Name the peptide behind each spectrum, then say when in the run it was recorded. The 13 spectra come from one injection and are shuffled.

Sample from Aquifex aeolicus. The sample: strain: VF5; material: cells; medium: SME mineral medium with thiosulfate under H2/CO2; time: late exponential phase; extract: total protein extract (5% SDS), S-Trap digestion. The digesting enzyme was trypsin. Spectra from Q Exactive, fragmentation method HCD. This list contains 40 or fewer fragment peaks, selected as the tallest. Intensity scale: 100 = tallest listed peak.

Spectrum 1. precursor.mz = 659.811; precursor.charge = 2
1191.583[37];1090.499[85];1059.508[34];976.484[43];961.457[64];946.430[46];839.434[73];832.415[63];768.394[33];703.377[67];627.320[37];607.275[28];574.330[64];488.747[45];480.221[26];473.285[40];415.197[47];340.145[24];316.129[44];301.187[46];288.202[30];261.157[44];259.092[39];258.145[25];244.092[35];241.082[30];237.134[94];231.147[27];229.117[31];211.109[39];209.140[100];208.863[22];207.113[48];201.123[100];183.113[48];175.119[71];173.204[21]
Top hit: EVEEEETGQLR
Confidence in the match: 0.99
Matched peaks:
- 175.12: y1
- 201.12: a2
- 211.11: b2-H2O
- 229.12: b2
- 288.20: y2
- 473.29: y4
- 574.33: y5
- 703.38: y6
- 832.42: y7
- 961.46: y8
- 1090.50: y9
Retention time: 48.2 min

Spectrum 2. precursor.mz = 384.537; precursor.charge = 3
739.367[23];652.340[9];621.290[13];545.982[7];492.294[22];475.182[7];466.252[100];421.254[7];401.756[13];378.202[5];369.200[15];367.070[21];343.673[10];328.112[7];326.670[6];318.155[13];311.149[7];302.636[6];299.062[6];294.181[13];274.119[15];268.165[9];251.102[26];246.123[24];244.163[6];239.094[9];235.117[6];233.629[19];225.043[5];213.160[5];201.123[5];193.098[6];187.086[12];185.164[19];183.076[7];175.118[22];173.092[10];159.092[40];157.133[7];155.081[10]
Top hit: EAIVSWPGHR
Confidence in the match: 0.99
Matched peaks:
- 155.08: int PG
- 159.09: imm W
- 173.09: a2
- 175.12: y1
- 183.08: b2-H2O
- 185.16: int IV-CO
- 213.16: int IV
- 233.63: y4^2
- 246.12: int SW-CO
- 274.12: int SW
- 318.16: y5-NH3^2
- 326.67: y5^2
- 369.20: y3
- 466.25: y4
- 652.34: y5
- 739.37: y6
Retention time: 71.2 min

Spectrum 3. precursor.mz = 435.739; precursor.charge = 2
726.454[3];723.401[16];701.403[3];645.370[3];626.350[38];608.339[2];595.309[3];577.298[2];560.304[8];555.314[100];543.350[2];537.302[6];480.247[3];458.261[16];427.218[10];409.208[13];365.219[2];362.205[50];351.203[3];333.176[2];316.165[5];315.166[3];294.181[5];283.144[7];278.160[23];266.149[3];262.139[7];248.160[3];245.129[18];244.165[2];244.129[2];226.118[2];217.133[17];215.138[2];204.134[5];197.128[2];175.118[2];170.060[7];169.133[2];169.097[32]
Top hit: FPAPPVDK
Confidence in the match: 0.99
Matched peaks:
- 169.10: int PA
- 169.13: int PV-CO
- 197.13: int PV
- 217.13: a2
- 244.13: y2-H2O
- 245.13: b2
- 262.14: y2
- 266.15: int PAP
- 278.16: y5^2
- 294.18: int PPV
- 316.17: b3
- 362.21: y7^2
- 365.22: int APPV
- 409.21: int PPVD
- 458.26: y4
- 537.30: y5-H2O
- 555.31: y5
- 577.30: int PAPPVD
- 608.34: y6-H2O
- 626.35: y6
- 723.40: y7
Retention time: 61.3 min

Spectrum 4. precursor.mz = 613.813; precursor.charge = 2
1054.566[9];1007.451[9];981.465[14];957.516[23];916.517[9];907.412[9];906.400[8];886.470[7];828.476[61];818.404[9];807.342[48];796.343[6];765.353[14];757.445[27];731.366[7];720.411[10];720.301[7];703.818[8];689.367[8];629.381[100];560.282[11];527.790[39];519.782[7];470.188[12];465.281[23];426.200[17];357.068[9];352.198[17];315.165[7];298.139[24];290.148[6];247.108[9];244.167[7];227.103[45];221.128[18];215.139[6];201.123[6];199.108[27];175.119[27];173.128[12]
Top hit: GDPEAQPILMR
Confidence in the match: 0.99
Matched peaks:
- 175.12: y1
- 199.11: int PE-CO
- 227.10: int PE
- 298.14: int PEA
- 426.20: int PEAQ
- 470.19: b5
- 527.79: y9^2
- 629.38: y5
- 757.45: y6
- 828.48: y7
- 957.52: y8
- 1054.57: y9
Retention time: 78.1 min

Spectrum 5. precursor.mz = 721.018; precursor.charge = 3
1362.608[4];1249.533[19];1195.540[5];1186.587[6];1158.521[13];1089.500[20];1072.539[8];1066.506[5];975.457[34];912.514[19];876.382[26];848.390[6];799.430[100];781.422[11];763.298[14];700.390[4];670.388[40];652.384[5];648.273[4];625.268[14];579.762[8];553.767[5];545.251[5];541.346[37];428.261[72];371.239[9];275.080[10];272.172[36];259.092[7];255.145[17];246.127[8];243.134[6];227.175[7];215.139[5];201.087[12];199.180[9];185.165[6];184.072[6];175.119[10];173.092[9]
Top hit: AEFYHDLVNC[Carbamidomethyl]IEELGVPR
Confidence in the match: 0.99
Matched peaks:
- 173.09: a2
- 175.12: y1
- 201.09: b2
- 215.14: int IE-CO
- 243.13: int IE
- 255.15: y2-NH3
- 259.09: int EE
- 272.17: y2
- 275.08: int NC[Carbamidomethyl]
- 371.24: y3
- 428.26: y4
- 541.35: y5
- 545.25: b9^2
- 625.27: b10^2
- 648.27: b5
- 670.39: y6
- 763.30: b6
- 781.42: y7-H2O
- 799.43: y7
- 848.39: a7
- 876.38: b7
- 912.51: y8
- 975.46: b8
- 1072.54: y9
- 1089.50: b9
- 1186.59: y10
- 1249.53: b10
- 1362.61: b11
Retention time: 139.8 min

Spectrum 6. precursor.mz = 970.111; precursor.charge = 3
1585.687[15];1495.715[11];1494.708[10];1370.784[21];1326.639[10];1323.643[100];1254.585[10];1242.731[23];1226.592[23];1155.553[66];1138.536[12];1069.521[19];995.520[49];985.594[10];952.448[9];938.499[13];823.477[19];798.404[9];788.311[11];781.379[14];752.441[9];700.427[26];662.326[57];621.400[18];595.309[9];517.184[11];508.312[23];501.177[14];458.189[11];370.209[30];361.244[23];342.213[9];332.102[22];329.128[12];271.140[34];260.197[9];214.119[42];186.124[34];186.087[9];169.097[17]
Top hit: NVGVLEDAN[Deamidated]GVGQC[Carbamidomethyl]GNPAC[Carbamidomethyl]GDAMLFTIK
Confidence in the match: 0.90
Matched peaks:
- 169.10: int PA
- 186.09: int GQ
- 186.12: a2
- 214.12: b2
- 260.20: y2
- 271.14: b3
- 329.13: int PAC[Carbamidomethyl]
- 332.10: int C[Carbamidomethyl]GN
- 342.21: a4
- 361.24: y3
- 370.21: b4
- 501.18: int PAC[Carbamidomethyl]GD
- 508.31: y4
- 595.31: b6-NH3
- 621.40: y5
- 662.33: y12^2
- 752.44: y6
- 781.38: b8-NH3
- 798.40: b8
- 823.48: y7
- 938.50: y8
- 995.52: y9
- 1069.52: b11
- 1138.54: y10-NH3
- 1155.55: y10
- 1226.59: y11
- 1254.59: b13
- 1323.64: y12
- 1494.71: y14
- 1495.72: y14 iso1
- 1585.69: b16
Retention time: 136.3 min

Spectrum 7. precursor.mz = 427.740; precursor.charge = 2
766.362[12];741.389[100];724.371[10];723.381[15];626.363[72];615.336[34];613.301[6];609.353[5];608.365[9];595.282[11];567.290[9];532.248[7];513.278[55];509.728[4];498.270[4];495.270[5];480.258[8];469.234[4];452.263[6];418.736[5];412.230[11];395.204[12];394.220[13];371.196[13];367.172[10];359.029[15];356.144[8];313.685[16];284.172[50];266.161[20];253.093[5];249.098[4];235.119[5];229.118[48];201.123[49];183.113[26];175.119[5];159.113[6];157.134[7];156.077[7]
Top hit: LDLTQHK
Confidence in the match: 0.99
Matched peaks:
- 201.12: a2
- 229.12: b2
- 266.16: y2-H2O
- 284.17: y2
- 313.69: y5^2
- 367.17: int TQH
- 371.20: y6^2
- 394.22: y3-H2O
- 395.20: y3-NH3
- 412.23: y3
- 418.74: p-H2O^2
- 480.26: int LTQH
- 495.27: y4-H2O
- 513.28: y4
- 626.36: y5
- 723.38: y6-H2O
- 741.39: y6
Retention time: 26.4 min

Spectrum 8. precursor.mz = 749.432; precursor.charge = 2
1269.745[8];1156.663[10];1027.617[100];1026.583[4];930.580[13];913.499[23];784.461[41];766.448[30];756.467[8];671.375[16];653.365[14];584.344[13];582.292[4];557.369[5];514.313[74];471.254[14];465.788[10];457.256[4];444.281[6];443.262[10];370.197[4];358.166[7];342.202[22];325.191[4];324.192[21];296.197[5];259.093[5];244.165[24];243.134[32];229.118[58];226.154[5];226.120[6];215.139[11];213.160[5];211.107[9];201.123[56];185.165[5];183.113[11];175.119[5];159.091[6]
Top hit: EVLEPPYLLSIPK
Confidence in the match: 0.99
Matched peaks:
- 185.17: int VL-CO
- 201.12: a2
- 211.11: b2-H2O
- 213.16: int VL
- 215.14: int LE-CO
- 226.15: y2-H2O
- 229.12: b2
- 243.13: int LE
- 244.17: y2
- 324.19: b3-H2O
- 342.20: b3
- 444.28: y4
- 465.79: y8^2
- 514.31: y9^2
- 557.37: y5
- 584.34: int PPYLL
- 671.38: int PPYLLS
- 1027.62: y9
- 1156.66: y10
- 1269.75: y11
Retention time: 133.7 min

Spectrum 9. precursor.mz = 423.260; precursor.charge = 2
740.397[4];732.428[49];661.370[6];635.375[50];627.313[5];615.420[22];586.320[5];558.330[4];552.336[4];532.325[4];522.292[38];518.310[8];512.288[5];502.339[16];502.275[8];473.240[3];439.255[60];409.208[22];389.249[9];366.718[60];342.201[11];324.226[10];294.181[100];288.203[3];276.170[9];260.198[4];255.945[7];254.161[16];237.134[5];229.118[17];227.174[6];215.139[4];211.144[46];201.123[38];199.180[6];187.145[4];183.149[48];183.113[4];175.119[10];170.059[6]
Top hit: LPLIDFK
Confidence in the match: 0.98
Matched peaks:
- 183.15: a2
- 199.18: int LI-CO
- 201.12: int ID-CO
- 211.14: b2
- 227.17: int LI
- 229.12: int ID
- 276.17: y2-H2O
- 294.18: y2
- 324.23: b3
- 342.20: int LID
- 366.72: y6^2
- 409.21: y3
- 439.26: int PLID
- 522.29: y4
- 552.34: b5
- 586.32: int PLIDF
- 635.38: y5
- 732.43: y6
Retention time: 113.0 min

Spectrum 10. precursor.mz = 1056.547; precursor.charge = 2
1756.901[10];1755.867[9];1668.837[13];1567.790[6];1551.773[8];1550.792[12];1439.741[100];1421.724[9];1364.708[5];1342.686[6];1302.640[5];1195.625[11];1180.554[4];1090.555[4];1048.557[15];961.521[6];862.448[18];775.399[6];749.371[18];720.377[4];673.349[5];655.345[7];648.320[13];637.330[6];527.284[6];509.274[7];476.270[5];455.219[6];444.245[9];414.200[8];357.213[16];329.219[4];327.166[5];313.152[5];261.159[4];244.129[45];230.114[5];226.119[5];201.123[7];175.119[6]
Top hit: SGVLSTQPFFSVLTGDESLK
Confidence in the match: 0.99
Matched peaks:
- 201.12: int LS
- 226.12: b3-H2O
- 230.11: int TQ
- 244.13: b3
- 327.17: int TQP
- 329.22: y3-H2O
- 357.21: b4
- 414.20: int STQP
- 444.25: b5
- 476.27: y4
- 527.28: b6-H2O
- 648.32: y6
- 655.35: b7-H2O
- 673.35: b7
- 720.38: y13^2
- 749.37: y7
- 775.40: y14-H2O^2
- 862.45: y8
- 961.52: y9
- 1048.56: y10
- 1195.63: y11
- 1342.69: y12
- 1421.72: y13-H2O
- 1439.74: y13
- 1550.79: y14-NH3
- 1567.79: y14
- 1668.84: y15
- 1755.87: y16
Retention time: 141.0 min

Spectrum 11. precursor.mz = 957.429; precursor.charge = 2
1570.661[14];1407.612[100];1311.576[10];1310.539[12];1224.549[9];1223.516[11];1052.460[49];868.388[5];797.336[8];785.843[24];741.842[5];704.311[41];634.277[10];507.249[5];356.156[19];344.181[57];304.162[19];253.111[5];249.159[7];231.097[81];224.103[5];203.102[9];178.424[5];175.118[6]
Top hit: TEIYPSGNPSAYSQDER
Confidence in the match: 0.99
Matched peaks:
- 175.12: y1
- 203.10: a2
- 231.10: b2
- 304.16: y2
- 344.18: b3
- 356.16: int PSGN
- 507.25: b4
- 634.28: y5
- 704.31: y13^2
- 785.84: y14^2
- 797.34: y6
- 868.39: y7
- 1052.46: y9
- 1223.52: y11
- 1310.54: y12
- 1407.61: y13
- 1570.66: y14
Retention time: 80.6 min

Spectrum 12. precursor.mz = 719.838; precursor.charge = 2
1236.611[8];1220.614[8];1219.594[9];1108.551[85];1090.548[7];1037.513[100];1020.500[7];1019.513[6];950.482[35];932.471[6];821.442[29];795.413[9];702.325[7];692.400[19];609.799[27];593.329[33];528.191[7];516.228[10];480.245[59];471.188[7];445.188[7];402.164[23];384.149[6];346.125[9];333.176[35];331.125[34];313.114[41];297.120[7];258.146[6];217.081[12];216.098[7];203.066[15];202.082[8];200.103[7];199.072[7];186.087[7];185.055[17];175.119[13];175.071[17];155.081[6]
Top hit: DSQASEEVIFGEK
Confidence in the match: 0.99
Matched peaks:
- 175.07: a2
- 185.06: b2-H2O
- 199.07: int SE-H2O
- 200.10: int QA
- 203.07: b2
- 216.10: int SQ
- 217.08: int SE
- 258.15: y2-H2O
- 313.11: b3-H2O
- 331.13: b3
- 333.18: y3
- 346.13: int SEE
- 384.15: b4-H2O
- 402.16: b4
- 471.19: b5-H2O
- 480.25: y4
- 593.33: y5
- 609.80: y11-H2O^2
- 692.40: y6
- 821.44: y7
- 932.47: y8-H2O
- 950.48: y8
- 1019.51: y9-H2O
- 1037.51: y9
- 1090.55: y10-H2O
- 1108.55: y10
- 1219.59: y11-NH3
- 1236.61: y11
Retention time: 90.5 min

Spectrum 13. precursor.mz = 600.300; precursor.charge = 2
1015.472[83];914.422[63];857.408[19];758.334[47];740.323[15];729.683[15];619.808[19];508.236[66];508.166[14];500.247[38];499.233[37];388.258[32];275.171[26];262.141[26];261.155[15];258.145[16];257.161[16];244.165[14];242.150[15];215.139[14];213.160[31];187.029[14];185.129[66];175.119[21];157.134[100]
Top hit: ALTGVEEHTDK
Confidence in the match: 0.99
Matched peaks:
- 157.13: a2
- 185.13: b2
- 215.14: int LT
- 258.15: int TGV
- 262.14: y2
- 499.23: y9-H2O^2
- 500.25: y4
- 508.24: y9^2
- 740.32: y6-H2O
- 758.33: y6
- 857.41: y7
- 914.42: y8
- 1015.47: y9
Retention time: 27.1 min